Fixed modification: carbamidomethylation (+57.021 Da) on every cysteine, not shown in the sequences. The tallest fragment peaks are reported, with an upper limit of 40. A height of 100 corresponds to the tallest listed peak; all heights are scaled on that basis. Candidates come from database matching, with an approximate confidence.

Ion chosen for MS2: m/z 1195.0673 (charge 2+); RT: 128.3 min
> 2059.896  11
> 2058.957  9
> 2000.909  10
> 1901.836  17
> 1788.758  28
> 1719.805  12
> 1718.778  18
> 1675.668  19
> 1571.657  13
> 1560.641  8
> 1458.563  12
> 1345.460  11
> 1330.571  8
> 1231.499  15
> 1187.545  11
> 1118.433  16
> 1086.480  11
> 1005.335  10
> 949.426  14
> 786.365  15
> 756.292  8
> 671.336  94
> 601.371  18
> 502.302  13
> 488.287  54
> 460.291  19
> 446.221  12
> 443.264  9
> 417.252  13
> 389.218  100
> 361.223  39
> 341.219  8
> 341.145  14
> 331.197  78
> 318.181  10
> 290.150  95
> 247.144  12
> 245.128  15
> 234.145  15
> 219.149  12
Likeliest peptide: AAFVVILDDEETHYDPQDPSK
Confidence: near certain, 99%
Mass error: +3.3 ppm | Explained intensity: 80% | Cleavages seen: 13 of 20 | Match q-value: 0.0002 | Protein: carnitine O-palmitoyltransferase (cpt-1, Q9U2F2) | Position in protein: 416-436 | Protein's organism: Caenorhabditis elegans | Measured neutral mass: 2388.120 Da
Fragment assignments:
y2	234.145
y3	331.197
y4	446.221
y6	671.336
y7	786.365
y8	949.426
y9	1086.480
y13	1560.641
y14	1675.668
y15	1788.758
y16	1901.836
y17	2000.909
b3	290.150
b4	389.218
b5	488.287
b6	601.371
b15	1718.778
a4	361.223
a5	460.291
internal FV-CO	219.149
internal FV	247.144
internal AFV	318.181
internal DPQ	341.145
internal AFVV	417.252

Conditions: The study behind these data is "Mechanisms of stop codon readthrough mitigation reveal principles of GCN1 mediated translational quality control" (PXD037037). Organisms in this study: Caenorhabditis elegans and Homo sapiens. Protease: trypsin. The instrument in this experiment was Q Exactive HF; ions were fragmented by HCD.